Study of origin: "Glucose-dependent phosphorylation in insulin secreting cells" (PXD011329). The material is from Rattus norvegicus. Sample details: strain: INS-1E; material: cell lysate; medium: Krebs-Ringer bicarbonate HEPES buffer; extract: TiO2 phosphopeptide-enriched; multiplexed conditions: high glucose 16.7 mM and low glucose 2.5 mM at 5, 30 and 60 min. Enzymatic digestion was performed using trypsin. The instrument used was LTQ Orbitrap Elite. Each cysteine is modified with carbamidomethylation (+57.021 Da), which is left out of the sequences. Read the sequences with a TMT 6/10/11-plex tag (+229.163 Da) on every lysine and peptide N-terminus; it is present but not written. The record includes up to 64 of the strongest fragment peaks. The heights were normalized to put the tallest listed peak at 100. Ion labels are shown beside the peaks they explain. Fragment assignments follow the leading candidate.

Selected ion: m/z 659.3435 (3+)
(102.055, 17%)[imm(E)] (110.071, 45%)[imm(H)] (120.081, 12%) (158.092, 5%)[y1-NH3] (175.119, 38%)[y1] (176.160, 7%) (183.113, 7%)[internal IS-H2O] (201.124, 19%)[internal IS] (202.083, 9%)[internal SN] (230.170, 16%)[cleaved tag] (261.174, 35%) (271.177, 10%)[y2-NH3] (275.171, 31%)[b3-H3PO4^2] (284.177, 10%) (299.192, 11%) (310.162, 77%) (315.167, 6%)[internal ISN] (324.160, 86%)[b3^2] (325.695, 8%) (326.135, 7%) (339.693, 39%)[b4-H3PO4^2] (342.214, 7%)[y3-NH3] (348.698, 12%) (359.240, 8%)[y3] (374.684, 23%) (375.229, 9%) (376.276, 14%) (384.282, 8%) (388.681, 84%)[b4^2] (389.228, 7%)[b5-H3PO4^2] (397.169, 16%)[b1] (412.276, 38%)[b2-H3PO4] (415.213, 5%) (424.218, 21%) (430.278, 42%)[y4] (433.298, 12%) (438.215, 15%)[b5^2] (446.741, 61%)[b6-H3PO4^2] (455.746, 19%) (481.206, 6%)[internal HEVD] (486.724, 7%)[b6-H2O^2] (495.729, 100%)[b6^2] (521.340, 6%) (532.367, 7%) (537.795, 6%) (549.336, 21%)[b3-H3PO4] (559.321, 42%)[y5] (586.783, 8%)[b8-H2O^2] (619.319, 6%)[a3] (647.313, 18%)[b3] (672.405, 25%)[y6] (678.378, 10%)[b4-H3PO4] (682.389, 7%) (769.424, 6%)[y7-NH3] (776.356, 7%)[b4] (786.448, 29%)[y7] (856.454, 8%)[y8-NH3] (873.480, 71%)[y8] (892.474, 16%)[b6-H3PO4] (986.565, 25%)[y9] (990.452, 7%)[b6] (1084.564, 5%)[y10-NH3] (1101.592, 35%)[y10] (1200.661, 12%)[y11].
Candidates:
- S[Phospho]IHEVDISNLEAALR, 0.99
Mods: phosphorylation on S1 | Molecular formula: C79[13C]4H140N22[15N]O30P | Calculated monoisotopic mass: 1974.9979 Da | Precursor mass error: +5.5 ppm | Matched intensity: 77% | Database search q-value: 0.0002 | Measured neutral mass: 1975.009 Da | Order not fixed by the main ion series: I2-H3, A13-L14